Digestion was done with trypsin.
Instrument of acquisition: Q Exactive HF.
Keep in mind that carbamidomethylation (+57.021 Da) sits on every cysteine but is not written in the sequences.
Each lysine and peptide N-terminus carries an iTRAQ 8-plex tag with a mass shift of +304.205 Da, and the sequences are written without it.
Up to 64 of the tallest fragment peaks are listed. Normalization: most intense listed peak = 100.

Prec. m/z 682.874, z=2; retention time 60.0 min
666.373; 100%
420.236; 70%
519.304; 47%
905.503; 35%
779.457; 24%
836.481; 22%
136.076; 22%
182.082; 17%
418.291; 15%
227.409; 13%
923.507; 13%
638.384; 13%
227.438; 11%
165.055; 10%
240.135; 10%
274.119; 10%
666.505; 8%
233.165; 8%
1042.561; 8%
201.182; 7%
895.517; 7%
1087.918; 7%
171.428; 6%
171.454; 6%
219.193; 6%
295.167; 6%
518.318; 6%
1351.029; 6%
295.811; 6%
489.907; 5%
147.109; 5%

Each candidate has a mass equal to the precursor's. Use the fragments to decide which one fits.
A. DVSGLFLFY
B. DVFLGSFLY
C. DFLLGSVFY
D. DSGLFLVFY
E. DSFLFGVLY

Candidate B, DVFLGSFLY. Matching the b and y ions to the spectrum gives 4 for A, 8 for B, 2 for C, 2 for D and 3 for E.

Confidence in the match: almost certain, 99%
Peak annotations:
m/z 136.076: immonium Y
m/z 182.082: y1
m/z 295.167: y2
m/z 420.236: b1
m/z 519.304: b2
m/z 638.384: a3
m/z 666.373: b3
m/z 779.457: b4
m/z 836.481: b5
m/z 895.517: a6
m/z 905.503: b6-H2O
m/z 923.507: b6